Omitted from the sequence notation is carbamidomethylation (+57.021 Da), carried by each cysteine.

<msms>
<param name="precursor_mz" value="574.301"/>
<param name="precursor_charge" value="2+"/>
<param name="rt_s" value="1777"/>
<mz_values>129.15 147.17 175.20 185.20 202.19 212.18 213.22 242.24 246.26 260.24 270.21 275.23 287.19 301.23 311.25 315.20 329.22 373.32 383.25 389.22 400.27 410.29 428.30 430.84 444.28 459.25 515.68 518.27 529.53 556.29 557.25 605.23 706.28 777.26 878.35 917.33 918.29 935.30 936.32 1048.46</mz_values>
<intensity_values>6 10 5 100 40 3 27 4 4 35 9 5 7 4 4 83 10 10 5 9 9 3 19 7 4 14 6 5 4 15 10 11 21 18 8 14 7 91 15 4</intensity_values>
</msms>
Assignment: VIGTATSENGAK
P(correct): 99%
Not ruled out: none in contention
PTMs: none
Elemental formula: C47H82N14O19
Cleavages seen: 10 of 11
Order taken from the database: G10-A11
Fragment annotation:
129.15 → y1-H2O+
147.17 → y1+
185.20 → a2+
213.22 → b2+
242.24 → a3+
270.21 → b3+
275.23 → y3+
389.22 → y4+
430.84 → y9-H2O++
459.25 → y10-H2O++
515.68 → y11-H2O++
518.27 → y5+
605.23 → y6+
706.28 → y7+
777.26 → y8+
878.35 → y9+
917.33 → y10-H2O+
935.30 → y10+
936.32 → y10+ M+1
1048.46 → y11+

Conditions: This one is from Salmonella phage SPN3US. Conditions of this sample: material: cells; medium: M9CA medium with glucose. The digest was prepared with trypsin. MS/MS acquired on Orbitrap Fusion Lumos. Expect fragment mass errors of up to 0.5 m/z.